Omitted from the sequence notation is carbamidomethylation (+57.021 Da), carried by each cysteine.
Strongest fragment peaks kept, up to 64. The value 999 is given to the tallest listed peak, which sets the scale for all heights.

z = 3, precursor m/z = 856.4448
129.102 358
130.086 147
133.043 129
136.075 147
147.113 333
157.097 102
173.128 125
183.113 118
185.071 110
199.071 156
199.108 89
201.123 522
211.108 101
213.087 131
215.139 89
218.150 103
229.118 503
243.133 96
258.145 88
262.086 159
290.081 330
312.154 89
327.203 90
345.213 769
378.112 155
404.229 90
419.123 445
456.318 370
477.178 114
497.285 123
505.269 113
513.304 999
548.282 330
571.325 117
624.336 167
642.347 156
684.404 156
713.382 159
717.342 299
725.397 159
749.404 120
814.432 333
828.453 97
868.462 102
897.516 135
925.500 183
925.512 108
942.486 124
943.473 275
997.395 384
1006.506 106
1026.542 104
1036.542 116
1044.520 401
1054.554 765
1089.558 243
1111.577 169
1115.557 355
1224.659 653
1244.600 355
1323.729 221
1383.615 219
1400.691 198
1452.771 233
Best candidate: RKPDVESLELGVEATETAEPAPTK (99%)
PTMs: none; Elemental formula: C110H183N29O41; Theoretical neutral mass: 2566.3126 Da; Explained intensity: 65%; Cleavages seen: 16 of 23; Species: Spodoptera frugiperda; Precursor neutral mass: 2566.313 Da; Order not shown by the fragments: R1-D4, V5-E6, S7-L8, P20-A21, P22-T23
Peak labels:
147.113,y1 +K
345.213,y3 +PT
513.304,y5 +PA
642.347,y6 +E
713.382,y7 +A
814.432,y8 +T
943.473,y9 +E
1044.520,y10 +T
1115.557,y11 +A
1244.600,y12 +E
1400.691,y14 +GV
497.285,b4
725.397,b6 +VE
925.512,b8 +SL
1054.554,b9 +E
1224.659,b11 +LG
1323.729,b12 +V
1452.771,b13 +E
129.102,y1-H2O
130.086,y1-NH3
327.203,y3-H2O
624.336,y6-H2O
1036.542,b9-H2O
897.516,a8
157.097,internal GV
173.128,internal SL-CO
183.113,internal SL-H2O
199.108,internal PT
201.123,internal SL
211.108,internal VE-H2O
213.087,internal PD
215.139,internal LE-CO
229.118,internal VE
243.133,internal LE
312.154,internal PDV

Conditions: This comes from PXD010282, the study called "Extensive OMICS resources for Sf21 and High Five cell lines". Species in the dataset: Spodoptera frugiperda and Trichoplusia ni. Sample conditions: strain: Sf21; material: cells; extract: tryptic peptides, high pH reversed-phase prefractionated; method: MaxQuant Andromeda peak list, HCD FTMS. The proteins were cleaved with trypsin. Peaks come from MaxQuant's processed lists, in which most multiply charged fragments are given as 1+.